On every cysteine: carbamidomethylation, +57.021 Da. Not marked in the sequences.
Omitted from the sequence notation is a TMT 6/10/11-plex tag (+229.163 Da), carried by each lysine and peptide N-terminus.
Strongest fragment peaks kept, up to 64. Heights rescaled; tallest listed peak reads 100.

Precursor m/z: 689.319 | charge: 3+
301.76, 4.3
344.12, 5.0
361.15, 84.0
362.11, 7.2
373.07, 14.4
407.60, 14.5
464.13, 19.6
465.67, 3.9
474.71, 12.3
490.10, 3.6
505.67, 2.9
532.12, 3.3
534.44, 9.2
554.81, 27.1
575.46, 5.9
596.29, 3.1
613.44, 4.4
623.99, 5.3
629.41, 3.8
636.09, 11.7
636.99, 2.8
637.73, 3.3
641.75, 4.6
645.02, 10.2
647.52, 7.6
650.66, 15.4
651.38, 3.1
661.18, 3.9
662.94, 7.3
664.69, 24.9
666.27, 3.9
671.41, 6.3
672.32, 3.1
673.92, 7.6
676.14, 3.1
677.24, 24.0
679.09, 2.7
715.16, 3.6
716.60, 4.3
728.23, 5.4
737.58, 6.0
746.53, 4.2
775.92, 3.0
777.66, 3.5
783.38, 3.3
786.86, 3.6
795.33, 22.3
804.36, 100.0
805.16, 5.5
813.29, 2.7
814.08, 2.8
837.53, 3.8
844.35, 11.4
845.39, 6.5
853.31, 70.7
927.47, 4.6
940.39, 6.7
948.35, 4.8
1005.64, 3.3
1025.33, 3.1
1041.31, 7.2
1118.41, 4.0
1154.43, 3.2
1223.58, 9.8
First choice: DREDS[Phospho]ITYTTVDWR
ID confidence: almost certain, 99%
Modifications: phosphorylation on S5; Bonds covered: 7 of 13; Protein match: Bridge-like lipid transfer protein family member 1 (BLTP1, Q2LD37); Species: Homo sapiens; Neutral mass: 2064.935 Da
Annotation: 361.15 -> y(2), 940.39 -> y(7), 1041.31 -> y(8), 1154.43 -> y(9), 783.38 -> y(12)++, 373.07 -> b(4)++, 1025.33 -> b(6), 645.02 -> b(8)++, 853.31 -> b(12)++, 344.12 -> y(2)-NH3, 1223.58 -> y(10)-H3PO4, 407.60 -> b(5)-H3PO4++, 927.47 -> b(6)-H3PO4, 464.13 -> b(6)-H3PO4++, 554.81 -> b(7)-H2O++, 596.29 -> b(8)-H3PO4++, 636.09 -> b(8)-H2O++, 804.36 -> b(12)-H3PO4++, 844.35 -> b(12)-H2O++, 362.11 -> y(2) isotope

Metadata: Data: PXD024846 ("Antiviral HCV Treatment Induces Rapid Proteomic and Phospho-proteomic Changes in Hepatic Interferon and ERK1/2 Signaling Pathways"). Species sampled: Homo sapiens. Spectra from Orbitrap Fusion. Fragment m/z values are accurate only to about 0.5.